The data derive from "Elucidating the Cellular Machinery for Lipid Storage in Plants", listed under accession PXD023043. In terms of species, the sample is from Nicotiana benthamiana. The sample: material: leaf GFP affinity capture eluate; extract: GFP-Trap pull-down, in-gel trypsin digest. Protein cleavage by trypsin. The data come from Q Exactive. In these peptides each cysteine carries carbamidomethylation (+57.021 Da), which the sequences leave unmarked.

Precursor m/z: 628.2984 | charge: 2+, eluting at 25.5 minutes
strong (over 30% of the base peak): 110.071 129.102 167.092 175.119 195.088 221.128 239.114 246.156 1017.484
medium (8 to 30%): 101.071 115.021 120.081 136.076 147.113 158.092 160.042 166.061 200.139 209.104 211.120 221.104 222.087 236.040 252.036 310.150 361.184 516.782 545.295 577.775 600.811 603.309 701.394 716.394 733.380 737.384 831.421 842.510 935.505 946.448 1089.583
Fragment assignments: {"175.119": "y1", "246.156": "y2", "361.184": "y3", "603.309": "y5", "716.394": "y6", "831.421": "y7", "946.448": "y8", "1017.484": "y9", "577.775": "y10++", "239.114": "b2", "310.150": "b3", "158.092": "y1-NH3", "221.104": "b2-H2O", "211.120": "a2", "209.104": "HA internal", "110.071": "imm. H"}
Sequence: THADDILEDAR (99%)
Modified residues: none; Elemental formula: C51H82N16O21; Calculated mass: 1254.5840 Da; Error: -1.4 ppm; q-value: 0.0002; Order taken from the database: L7-E8